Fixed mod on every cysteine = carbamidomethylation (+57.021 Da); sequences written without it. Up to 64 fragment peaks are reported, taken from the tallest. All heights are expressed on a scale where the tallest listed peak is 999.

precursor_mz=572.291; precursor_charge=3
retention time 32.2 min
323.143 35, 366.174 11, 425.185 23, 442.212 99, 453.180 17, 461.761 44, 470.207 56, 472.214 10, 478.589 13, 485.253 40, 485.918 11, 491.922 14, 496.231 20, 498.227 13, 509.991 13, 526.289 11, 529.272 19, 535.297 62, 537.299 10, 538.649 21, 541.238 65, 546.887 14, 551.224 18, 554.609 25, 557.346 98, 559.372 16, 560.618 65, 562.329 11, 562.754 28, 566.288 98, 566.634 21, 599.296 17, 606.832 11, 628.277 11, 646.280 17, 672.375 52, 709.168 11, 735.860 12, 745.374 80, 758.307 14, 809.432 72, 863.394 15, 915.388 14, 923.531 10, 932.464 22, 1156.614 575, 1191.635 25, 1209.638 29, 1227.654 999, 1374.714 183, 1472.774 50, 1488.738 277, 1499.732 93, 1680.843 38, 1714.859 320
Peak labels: y5 557.346 | y6 +D 672.375 | y7 +H 809.432 | y8^2 +L 461.761 | y9^2 +F 535.297 | y10 +S 1156.614 | y11 +A 1227.654 | y12 +F 1374.714 | y13 +N 1488.738 | b6 646.280 | y9-H2O^2 526.289 | y11-H2O 1209.638 | b4-H2O 470.207 | b5-H2O 541.238 | b6-H2O 628.277 | prec-H2O^3 566.288 | prec 1714.859 | internal SFLH 485.253
Peptide call: EPNFASFLHDPTIAR
Certainty: 0.99
Other contenders: -
Monoisotopic mass: 1713.8475 Da
Bond coverage: 9 of 14
From protein: ATP synthase F1, delta subunit (AM587_10004039, W2HKT2)
Order taken from the database: E1-P2, P11-R15

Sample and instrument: The sample originates from Phytophthora nicotianae. Sample details: material: zoospore flagella membrane fraction; time: zoospore stage; medium: V8 liquid medium, then 2% water agar for 7 days, zoospores released in water; extract: membrane-enriched (Mem-PER), SDS-PAGE gel band in-gel tryptic digest. The protease here was trypsin. The mass spectrometer used for acquisition was timsTOF Pro.